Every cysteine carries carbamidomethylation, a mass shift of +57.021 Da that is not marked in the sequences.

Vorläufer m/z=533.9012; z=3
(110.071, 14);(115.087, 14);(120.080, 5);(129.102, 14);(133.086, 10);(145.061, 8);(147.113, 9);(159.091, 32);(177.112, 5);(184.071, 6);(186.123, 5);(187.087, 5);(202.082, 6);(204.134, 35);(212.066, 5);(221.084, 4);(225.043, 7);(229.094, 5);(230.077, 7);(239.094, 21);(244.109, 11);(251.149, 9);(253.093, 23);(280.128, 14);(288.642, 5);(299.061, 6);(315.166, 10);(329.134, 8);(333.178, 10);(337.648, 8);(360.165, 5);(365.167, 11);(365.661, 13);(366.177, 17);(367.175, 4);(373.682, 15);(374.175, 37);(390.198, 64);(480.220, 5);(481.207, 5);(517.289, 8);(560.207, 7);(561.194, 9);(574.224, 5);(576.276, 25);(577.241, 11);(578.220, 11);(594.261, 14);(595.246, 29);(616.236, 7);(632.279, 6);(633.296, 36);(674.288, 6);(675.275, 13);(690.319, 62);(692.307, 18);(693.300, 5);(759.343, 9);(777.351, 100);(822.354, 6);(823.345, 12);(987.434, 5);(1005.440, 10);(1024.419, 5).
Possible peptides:
1) NN[Deamidated]LHDPMSGGWGEGK (prob. 0.75)
2) N[Deamidated]NLHDPMSGGWGEGK (prob. 0.25)
From protein: Amyloid beta precursor protein binding family B member 1 (APBB1, O00213) | Organism: Homo sapiens
Peaks accounted for (top candidate):
m/z 110.071: imm(H)
m/z 129.102: y1-H2O
m/z 145.061: internal-SG
m/z 147.113: y1
m/z 159.091: imm(W)
m/z 186.123: y2-H2O
m/z 187.087: y4-NH3++
m/z 202.082: a2
m/z 204.134: y2
m/z 212.066: b2-H2O
m/z 230.077: b2
m/z 244.109: internal-GW
m/z 251.149: internal-LH
m/z 253.093: internal-HD
m/z 280.128: y5-NH3++
m/z 288.642: y5++
m/z 315.166: a3
m/z 333.178: y3
m/z 337.648: b6-H2O++
m/z 366.177: internal-N[Deamidated]LH
m/z 390.198: y4
m/z 480.220: b4
m/z 481.207: internal-N[Deamidated]LHD
m/z 576.276: y5
m/z 577.241: b5-H2O
m/z 578.220: b5-NH3
m/z 595.246: b5
m/z 633.296: y6
m/z 674.288: b6-H2O
m/z 675.275: b6-NH3
m/z 690.319: y7
m/z 759.343: y8-H2O
m/z 777.351: y8
m/z 823.345: b7
m/z 987.434: y10-H2O
m/z 1005.440: y10
m/z 1024.419: b10

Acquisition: The sample derives from Homo sapiens. Proteolysis was carried out with trypsin. Fragmentation type: HCD.